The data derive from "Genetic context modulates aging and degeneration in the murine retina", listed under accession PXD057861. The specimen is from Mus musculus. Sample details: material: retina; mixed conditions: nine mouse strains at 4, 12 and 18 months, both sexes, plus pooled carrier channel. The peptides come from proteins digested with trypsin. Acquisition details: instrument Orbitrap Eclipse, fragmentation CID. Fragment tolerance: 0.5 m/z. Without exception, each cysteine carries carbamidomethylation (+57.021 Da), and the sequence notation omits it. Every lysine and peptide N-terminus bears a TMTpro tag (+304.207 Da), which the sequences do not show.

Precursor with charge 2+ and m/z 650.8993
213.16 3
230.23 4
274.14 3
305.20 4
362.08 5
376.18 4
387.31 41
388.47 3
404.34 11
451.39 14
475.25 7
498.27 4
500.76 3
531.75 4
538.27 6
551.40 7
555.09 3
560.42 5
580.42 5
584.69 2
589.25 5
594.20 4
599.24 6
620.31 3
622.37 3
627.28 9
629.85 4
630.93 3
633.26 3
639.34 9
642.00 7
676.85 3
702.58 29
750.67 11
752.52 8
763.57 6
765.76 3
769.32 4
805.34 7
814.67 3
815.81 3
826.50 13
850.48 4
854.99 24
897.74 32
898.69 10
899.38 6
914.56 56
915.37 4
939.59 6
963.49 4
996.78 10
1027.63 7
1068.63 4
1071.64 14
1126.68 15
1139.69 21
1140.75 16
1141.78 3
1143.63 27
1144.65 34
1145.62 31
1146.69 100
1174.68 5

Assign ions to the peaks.
274.14,y2
387.31,y3
826.50,y8
939.59,y9
475.25,b2
589.25,b4
702.58,b5
914.56,b7
1027.63,b8
1126.68,b9
752.52,y7-NH3
642.00,prec-H2O²⁺
388.47,y3 isotope
915.37,b7 isotope

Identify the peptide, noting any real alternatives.
GLGGLPDIVR
Reliability: very high, 99%
Other candidates: none close

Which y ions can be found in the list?
y2, y3, y8 and y9.

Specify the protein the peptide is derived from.
Ubiquitin carboxyl-terminal hydrolase 5 (Usp5, P56399), residues 135 to 144.

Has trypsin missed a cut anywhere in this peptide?
Zero missed sites.